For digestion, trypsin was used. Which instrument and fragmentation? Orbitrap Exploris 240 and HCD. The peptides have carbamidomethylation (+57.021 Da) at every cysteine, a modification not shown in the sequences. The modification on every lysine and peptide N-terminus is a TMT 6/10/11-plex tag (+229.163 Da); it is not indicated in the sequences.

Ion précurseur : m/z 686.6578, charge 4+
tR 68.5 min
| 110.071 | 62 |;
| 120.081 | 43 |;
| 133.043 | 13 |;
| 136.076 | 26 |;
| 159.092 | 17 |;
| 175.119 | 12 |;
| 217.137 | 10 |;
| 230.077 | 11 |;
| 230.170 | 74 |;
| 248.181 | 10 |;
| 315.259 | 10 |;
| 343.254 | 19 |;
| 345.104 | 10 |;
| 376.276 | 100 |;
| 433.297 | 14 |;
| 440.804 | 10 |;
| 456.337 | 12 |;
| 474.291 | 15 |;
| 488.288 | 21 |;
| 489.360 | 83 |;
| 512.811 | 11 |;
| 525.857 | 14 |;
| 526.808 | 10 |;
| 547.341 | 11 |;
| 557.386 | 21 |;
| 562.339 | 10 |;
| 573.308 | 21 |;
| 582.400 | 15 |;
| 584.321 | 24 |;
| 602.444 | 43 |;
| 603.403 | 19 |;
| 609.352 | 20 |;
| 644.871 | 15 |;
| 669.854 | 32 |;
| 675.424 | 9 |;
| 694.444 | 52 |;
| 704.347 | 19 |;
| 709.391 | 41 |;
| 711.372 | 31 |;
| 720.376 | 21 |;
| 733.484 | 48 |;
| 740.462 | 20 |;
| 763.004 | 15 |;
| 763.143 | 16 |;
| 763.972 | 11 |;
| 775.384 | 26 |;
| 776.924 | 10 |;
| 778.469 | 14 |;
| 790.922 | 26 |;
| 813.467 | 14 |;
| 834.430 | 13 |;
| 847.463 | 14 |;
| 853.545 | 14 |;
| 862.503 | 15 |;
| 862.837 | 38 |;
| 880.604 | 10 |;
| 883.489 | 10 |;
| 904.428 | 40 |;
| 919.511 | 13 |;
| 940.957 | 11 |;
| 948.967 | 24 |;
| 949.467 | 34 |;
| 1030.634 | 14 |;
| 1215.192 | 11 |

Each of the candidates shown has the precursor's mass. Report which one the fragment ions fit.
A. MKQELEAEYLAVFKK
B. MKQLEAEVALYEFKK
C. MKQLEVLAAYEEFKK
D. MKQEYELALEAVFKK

A, MKQELEAEYLAVFKK. Tally of matched b and y ions: 12 for A, 4 for B, 3 for C and 6 for D.

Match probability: 90%
Fragment annotation: y1 = 376.28, y3 = 880.60, y3^2 = 440.80, y5^2 = 525.86, y6^2 = 582.40, y9^2 = 763.97, b4^2 = 488.29, b6^2 = 609.35, b7^2 = 644.87, b8^2 = 709.39, b9^2 = 790.92, b10^2 = 847.46, imm(F) = 120.08, imm(Y) = 136.08, tag ion = 230.17